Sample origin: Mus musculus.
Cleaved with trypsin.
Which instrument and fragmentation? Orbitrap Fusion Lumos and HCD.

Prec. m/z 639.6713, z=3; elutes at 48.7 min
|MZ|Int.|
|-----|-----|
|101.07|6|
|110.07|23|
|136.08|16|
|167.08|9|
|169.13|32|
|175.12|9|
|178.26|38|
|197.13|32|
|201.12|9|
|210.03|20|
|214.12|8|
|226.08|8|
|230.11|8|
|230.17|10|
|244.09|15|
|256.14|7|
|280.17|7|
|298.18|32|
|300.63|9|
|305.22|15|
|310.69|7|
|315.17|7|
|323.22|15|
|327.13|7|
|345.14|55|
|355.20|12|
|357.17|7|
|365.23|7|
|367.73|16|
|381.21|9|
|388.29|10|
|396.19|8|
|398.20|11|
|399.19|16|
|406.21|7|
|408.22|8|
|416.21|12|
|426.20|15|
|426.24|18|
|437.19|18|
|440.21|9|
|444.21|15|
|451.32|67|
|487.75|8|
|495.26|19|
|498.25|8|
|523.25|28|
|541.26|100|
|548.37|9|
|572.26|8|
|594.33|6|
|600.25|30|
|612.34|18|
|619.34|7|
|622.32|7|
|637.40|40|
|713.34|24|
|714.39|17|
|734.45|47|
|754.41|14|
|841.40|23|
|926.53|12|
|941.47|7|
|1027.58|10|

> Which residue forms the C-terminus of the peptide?
That is lysine (K).

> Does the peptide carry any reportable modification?
Yes: a TMTpro tag on K13.

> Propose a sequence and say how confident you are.
HGNQYIQVNEPWK[+304.2071]
Estimated probability: 99%

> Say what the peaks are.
{"451.32": "y1", "637.40": "y2", "734.45": "y3", "367.73": "y3++", "437.19": "b4", "600.25": "b5", "300.63": "b5++", "713.34": "b6", "357.17": "b6++", "841.40": "b7", "310.69": "y2-NH3++", "594.33": "y7-NH3++", "572.26": "a5", "440.21": "internal VNEP", "101.07": "immonium Q", "110.07": "immonium H", "136.08": "immonium Y", "305.22": "intact tag"}